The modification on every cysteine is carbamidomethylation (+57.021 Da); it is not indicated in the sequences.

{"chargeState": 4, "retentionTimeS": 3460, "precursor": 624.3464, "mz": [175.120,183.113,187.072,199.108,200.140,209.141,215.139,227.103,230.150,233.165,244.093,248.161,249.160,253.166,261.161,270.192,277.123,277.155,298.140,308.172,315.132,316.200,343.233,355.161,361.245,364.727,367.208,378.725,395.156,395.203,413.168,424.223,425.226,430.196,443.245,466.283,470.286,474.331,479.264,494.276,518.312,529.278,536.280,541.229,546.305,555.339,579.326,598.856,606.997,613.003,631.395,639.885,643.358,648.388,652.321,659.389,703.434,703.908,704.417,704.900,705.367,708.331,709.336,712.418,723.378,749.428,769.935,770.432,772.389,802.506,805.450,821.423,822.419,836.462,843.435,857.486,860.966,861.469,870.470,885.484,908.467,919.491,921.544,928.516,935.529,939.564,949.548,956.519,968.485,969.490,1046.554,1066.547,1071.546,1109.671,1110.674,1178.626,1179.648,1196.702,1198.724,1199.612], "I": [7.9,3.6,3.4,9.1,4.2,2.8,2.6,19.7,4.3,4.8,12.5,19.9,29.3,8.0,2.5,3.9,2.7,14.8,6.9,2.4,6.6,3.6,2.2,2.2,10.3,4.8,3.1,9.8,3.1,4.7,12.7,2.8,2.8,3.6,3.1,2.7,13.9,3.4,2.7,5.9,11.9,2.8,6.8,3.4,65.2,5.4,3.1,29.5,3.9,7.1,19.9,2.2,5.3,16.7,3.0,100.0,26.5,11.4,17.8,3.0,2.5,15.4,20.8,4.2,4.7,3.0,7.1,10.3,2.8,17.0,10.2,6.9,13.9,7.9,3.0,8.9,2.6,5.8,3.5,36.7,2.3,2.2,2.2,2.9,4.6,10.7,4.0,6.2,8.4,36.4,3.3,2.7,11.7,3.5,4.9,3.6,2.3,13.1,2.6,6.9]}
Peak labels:
- 248.161: y2
- 361.245: y3
- 474.331: y4
- 703.434: y7
- 802.506: y8
- 939.564: y9
- 470.286: y9++
- 1109.671: y11
- 555.339: y11++
- 1196.702: y12
- 598.856: y12++
- 648.388: y13++
- 712.418: y14++
- 769.935: y15++
- 805.450: y16++
- 270.192: b2
- 546.305: b4
- 659.389: b5
- 378.725: b6++
- 885.484: b7
- 443.245: b7++
- 956.519: b8
- 1071.546: b9
- 536.280: b9++
- 1199.612: b10
- 230.150: y2-H2O
- 343.233: y3-H2O
- 518.312: y10-NH3++
- 703.908: y14-NH3++
- 860.966: y17-H2O++
- 253.166: b2-NH3
- 529.278: b4-NH3
- 631.395: a5
- 857.486: a7
- 187.072: internal-AD
- 199.108: internal-PE-CO
- 215.139: internal-LT
- 227.103: internal-PE
- 244.093: internal-DQ
- 298.140: internal-PEA
- 308.172: internal-GLH
- 315.132: internal-ADQ
- 395.203: internal-SGLH
- 413.168: internal-PEAD
- 430.196: internal-DQVS
- 541.229: internal-PEADQ
- 770.432: y15++ isotope
Suggested sequence: LRFELPEADQVSGLHVASALLTK
Assignment confidence: confident, 99%
Other contenders: -
Molecular formula: C112H184N30O34; Calculated monoisotopic mass: 2493.3591 Da; Precursor error: -1.1 ppm; Intensity explained: 65%; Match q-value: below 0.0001; Protein match: NADH-cytochrome b5 reductase (FUG_LOCUS257972, A0A2H3FT63)

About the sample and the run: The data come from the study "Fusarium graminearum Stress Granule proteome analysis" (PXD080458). Sample from Fusarium graminearum. Peptides were produced with trypsin as the protease. The instrument used was Q Exactive.